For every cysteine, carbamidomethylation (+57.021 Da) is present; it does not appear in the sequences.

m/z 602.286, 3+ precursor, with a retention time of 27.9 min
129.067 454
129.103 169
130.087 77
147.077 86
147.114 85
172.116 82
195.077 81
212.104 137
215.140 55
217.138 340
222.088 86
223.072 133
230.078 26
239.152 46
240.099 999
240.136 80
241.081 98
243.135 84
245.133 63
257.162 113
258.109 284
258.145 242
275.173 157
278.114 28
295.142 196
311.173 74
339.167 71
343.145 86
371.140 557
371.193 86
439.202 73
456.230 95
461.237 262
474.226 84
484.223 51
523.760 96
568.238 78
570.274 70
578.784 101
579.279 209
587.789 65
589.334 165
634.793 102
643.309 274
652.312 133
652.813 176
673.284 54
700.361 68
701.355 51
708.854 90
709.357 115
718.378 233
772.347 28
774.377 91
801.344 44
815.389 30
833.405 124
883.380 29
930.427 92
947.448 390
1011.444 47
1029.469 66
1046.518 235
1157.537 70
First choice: EQMIEQVNDEKGEQK (prob. 0.99)
PTMs: none
Monoisotopic mass: 1803.8309 Da
Intensity explained: 74%
Bonds covered: 12 of 14
Precursor neutral mass: 1803.836 Da
Order taken from the database: E1-Q2, G12-E13
Fragment ions: 147.11 is y1, 275.17 is y2, 461.24 is y4, 589.33 is y5, 718.38 is y6, 833.41 is y7, 947.45 is y8, 474.23 is y8(2+), 1046.52 is y9, 523.76 is y9(2+), 587.79 is y10(2+), 652.31 is y11(2+), 708.85 is y12(2+), 774.38 is y13(2+), 258.11 is b2, 129.10 is y1-H2O, 130.09 is y1-NH3, 257.16 is y2-H2O, 258.15 is y2-NH3, 700.36 is y6-H2O, 701.36 is y6-NH3, 815.39 is y7-H2O, 930.43 is y8-NH3, 1157.54 is y10-NH3, 578.78 is y10-H2O(2+), 579.28 is y10-NH3(2+), 643.31 is y11-H2O(2+), 240.10 is b2-H2O, 241.08 is b2-NH3, 371.14 is b3-H2O, 484.22 is b4-H2O, 215.14 is internal IE-CO, 217.14 is internal MI-CO, 230.08 is internal ND, 243.14 is internal IE, 245.13 is internal MI, 371.19 is internal IEQ, 652.81 is y11(2+) 13C, 709.36 is y12(2+) 13C

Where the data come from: Organism(s): Homo sapiens. Ion dissociation was performed by HCD.